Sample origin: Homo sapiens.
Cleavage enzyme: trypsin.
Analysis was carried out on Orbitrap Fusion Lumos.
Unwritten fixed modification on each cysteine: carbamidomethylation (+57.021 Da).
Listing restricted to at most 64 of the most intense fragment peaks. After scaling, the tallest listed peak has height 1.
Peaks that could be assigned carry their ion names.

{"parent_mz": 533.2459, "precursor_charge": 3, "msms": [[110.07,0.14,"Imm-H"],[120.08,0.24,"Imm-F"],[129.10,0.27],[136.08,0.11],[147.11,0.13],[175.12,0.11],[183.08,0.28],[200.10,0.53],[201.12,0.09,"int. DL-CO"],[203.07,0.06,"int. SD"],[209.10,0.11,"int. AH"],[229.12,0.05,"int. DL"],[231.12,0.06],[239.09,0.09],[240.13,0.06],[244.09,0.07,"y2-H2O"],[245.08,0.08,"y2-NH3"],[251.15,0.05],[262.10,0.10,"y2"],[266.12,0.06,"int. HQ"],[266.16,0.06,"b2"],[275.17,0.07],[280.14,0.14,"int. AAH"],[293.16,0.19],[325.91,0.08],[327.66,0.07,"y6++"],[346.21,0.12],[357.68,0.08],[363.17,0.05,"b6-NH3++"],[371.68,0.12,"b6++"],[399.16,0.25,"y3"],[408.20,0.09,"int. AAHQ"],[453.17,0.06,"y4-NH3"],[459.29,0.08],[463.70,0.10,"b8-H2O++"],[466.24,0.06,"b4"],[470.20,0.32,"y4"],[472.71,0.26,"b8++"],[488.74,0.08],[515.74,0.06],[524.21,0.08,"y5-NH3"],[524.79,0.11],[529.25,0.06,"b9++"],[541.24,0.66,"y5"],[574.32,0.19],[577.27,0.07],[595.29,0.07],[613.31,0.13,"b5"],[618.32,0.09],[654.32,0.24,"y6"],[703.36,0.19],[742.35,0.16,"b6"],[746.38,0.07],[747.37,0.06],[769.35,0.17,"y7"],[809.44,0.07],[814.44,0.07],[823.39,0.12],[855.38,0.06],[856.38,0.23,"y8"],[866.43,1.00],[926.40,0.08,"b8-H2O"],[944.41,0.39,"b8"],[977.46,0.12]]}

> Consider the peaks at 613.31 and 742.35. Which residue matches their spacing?
The match is glutamate (E): gap 129.04, residue mass 129.04.

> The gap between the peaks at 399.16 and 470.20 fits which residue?
The gap amounts to 71.04; the matching residue is alanine (A) at residue mass 71.04.

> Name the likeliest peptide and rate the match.
KHEAFESDLAAHQD
Confidence: 0.99